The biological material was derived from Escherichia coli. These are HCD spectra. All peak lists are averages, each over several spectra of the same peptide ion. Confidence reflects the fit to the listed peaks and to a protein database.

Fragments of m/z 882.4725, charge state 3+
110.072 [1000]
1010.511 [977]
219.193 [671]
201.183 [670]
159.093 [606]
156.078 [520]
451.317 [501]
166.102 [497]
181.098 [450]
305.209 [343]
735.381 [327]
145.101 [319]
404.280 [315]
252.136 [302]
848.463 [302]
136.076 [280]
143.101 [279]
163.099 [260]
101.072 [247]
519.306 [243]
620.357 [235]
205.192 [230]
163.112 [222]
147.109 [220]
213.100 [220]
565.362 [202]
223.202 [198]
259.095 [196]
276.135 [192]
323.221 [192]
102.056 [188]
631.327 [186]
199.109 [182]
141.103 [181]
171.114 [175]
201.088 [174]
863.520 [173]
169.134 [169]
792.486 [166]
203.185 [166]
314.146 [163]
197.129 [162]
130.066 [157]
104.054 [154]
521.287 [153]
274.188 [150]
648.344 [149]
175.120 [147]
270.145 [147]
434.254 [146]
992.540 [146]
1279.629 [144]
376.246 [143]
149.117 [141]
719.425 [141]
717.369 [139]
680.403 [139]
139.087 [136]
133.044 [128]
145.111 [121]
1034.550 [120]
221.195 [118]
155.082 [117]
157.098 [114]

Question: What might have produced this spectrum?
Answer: [+304.2054]-VDESFQPTAVGFAEALNNK[+304.2054] (prob. 99%)

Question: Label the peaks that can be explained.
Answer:
* 451.32 = y1
* 565.36 = y2
* 792.49 = y4
* 863.52 = y5
* 404.28 = b1
* 519.31 = b2
* 648.34 = b3
* 735.38 = b4
* 1010.51 = b6
* 1279.63 = b9
* 717.37 = b4-H2O
* 620.36 = a3
* 252.14 = internal-PTA-H2O
* 270.15 = internal-PTA
* 276.14 = internal-GFA
* 101.07 = imm Q
* 102.06 = imm E
* 305.21 = tag ion